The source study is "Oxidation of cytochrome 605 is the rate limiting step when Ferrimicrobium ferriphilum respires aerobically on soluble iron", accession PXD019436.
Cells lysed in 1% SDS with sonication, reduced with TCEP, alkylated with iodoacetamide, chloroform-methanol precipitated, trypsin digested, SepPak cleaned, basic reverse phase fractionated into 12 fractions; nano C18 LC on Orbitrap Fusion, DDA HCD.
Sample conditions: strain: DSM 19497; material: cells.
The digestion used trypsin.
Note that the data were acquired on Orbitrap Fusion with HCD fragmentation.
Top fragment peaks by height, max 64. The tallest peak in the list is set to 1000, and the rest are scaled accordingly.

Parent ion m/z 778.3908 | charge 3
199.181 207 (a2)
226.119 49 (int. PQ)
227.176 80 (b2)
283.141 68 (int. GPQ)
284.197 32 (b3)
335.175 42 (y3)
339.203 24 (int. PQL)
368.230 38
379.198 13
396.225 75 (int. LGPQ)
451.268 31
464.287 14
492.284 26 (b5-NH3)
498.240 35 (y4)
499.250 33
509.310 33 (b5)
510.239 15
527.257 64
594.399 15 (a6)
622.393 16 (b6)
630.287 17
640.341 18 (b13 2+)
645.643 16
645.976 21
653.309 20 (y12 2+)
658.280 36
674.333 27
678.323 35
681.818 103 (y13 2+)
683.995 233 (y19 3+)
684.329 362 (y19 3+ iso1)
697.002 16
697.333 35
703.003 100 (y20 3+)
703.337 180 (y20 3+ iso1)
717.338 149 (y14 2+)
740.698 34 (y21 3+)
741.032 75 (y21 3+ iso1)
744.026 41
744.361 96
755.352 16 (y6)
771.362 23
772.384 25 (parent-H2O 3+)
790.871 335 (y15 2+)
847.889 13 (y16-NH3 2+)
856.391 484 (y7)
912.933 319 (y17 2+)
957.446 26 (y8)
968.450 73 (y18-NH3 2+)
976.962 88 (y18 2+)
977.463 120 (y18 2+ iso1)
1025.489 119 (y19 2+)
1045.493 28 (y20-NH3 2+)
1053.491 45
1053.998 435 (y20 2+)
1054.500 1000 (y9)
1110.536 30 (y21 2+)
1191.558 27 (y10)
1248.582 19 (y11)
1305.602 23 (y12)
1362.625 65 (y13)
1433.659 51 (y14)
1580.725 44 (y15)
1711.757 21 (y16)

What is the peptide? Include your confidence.
LLGPQLMFAGGGHPTTAWYGMK, probability 99%